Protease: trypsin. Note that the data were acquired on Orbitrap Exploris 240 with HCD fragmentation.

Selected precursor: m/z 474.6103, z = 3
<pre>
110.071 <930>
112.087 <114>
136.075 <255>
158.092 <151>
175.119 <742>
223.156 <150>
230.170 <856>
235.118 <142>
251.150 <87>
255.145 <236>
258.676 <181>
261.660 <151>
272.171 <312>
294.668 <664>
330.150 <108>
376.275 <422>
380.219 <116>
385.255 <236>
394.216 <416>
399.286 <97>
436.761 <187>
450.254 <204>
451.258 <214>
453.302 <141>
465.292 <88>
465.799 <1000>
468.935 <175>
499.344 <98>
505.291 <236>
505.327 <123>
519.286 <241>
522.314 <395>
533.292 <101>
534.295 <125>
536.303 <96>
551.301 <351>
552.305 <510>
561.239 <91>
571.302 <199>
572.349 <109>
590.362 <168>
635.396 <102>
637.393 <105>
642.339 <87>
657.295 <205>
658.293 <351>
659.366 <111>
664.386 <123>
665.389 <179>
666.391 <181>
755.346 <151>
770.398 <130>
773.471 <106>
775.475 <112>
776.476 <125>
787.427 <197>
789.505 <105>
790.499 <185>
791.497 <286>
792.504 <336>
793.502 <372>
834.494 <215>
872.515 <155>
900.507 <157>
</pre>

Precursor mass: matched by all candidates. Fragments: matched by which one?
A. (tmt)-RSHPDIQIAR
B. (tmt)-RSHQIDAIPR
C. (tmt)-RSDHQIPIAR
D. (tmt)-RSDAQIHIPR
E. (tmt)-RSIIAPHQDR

Choice D ((tmt)-RSDAQIHIPR). Ion types: b and y; matched: 1 for A, 4 for B, 3 for C, 13 for D and 1 for E.

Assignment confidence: very high, 99%
Interpreted peaks: y1+ = 175.119, y2+ = 272.171, y3+ = 385.255, y4+ = 522.314, y4++ = 261.660, y5+ = 635.396, y7+ = 834.494, b3++ = 294.668, b4+ = 659.366, b5+ = 787.427, b5++ = 394.216, b6+ = 900.507, b7++ = 519.286, y1-NH3+ = 158.092, y2-NH3+ = 255.145, y4-NH3+ = 505.291, b3-NH3+ = 571.302, b4-NH3+ = 642.339, b5-NH3+ = 770.398, a6+ = 872.515, prec-NH3+++ = 468.935, immonium H = 110.071, immonium R-NH3 = 112.087, cleaved tag = 230.170